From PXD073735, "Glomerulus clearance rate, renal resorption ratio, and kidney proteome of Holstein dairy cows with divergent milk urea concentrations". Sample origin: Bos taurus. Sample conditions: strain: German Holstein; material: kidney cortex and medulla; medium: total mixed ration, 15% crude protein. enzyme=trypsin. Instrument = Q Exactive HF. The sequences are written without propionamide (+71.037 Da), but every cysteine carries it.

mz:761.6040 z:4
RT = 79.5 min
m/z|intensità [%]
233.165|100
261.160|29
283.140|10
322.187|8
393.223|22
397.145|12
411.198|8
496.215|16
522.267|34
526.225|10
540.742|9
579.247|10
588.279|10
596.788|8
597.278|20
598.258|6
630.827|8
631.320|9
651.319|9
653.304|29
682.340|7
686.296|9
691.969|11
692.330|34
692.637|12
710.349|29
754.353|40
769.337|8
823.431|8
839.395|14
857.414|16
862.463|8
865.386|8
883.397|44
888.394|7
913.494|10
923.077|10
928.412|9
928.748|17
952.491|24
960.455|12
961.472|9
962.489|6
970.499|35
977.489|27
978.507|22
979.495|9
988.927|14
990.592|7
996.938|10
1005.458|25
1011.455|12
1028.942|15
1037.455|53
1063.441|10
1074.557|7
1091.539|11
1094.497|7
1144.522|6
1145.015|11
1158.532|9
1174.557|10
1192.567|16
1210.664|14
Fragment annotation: 322.187 y2 +FR, 393.223 y3 +A, 522.267 y4 +E, 653.304 y5 +M, 754.353 y6 +T, 883.397 y7 +E, 1011.455 y8 +Q, 1158.532 y9 +F, 988.927 y16++, 1037.455 y17++ +P, 691.969 y17+++, 1144.522 y19++ +TI, 928.412 y24+++, 261.160 b2 +FL, 857.414 b8, 970.499 b9 +I, 865.386 y7-H2O, 1005.458 y17-CH4SO++, 1028.942 y17-NH3++, 952.491 b9-H2O, 682.340 b13-NH3++, 233.165 a2, 283.140 int. PGQ, 397.145 int. SN[+0.9840]GH, 411.198 int. PGQQ, 526.225 int. PGQQD, 928.748 y24+++ 13C, 1145.015 y19++ 13C
Shortlist:
  FLSN[+0.9840]GHVTIPGQQDKDM[+15.9949]FQETMEAFR - probable
  FLSN[+0.9840]GHVTIP[+15.9949]GQQDKDMFQETMEAFR - unlikely
Modified residues: deamidation on N4 and oxidation on M17
Precursor mass error: +0.6 ppm
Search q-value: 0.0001
From protein: Myosin-9 (MYH9, F1MQ37)
Residues: 302-327
Organism: Bos taurus
Observed mass: 3042.387 Da
Residues whose order the peaks leave open: F1-L2, S3-V7, G11-M17, F25-R26